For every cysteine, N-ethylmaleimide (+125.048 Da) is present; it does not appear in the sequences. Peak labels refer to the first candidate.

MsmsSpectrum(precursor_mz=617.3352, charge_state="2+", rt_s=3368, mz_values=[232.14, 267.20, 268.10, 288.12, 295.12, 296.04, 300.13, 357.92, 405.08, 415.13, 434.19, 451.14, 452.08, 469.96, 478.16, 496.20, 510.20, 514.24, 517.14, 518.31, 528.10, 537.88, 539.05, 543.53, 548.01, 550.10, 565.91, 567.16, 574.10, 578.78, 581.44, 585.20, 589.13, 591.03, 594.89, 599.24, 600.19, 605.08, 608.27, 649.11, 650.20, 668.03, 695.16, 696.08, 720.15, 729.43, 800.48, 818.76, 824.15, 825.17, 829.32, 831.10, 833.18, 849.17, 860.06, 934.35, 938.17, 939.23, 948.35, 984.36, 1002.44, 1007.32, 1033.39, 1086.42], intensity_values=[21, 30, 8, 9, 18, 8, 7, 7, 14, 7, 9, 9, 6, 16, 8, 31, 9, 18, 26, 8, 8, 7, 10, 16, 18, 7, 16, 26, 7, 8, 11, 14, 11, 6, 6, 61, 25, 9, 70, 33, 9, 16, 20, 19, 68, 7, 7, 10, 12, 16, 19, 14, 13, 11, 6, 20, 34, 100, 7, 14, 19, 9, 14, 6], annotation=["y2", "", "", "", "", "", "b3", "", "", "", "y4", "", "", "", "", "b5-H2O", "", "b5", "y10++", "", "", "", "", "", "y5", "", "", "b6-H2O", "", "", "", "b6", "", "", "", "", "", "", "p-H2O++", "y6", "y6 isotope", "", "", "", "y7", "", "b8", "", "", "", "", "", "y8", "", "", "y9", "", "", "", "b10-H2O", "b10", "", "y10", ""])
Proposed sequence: SIVTIATNMAGR
Certainty: 0.99
Modifications: none; Chemical formula: C51H92N16O17S; Calculated mass: 1232.6547 Da; Precursor error: +0.9 ppm; Intensity explained: 39%; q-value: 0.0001; Precursor neutral mass: 1232.656 Da

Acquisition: Protein cleavage by trypsin. Spectra were acquired by CID fragmentation; the instrument was Orbitrap Fusion Lumos. The fragment scans are low resolution (about ±0.5 m/z).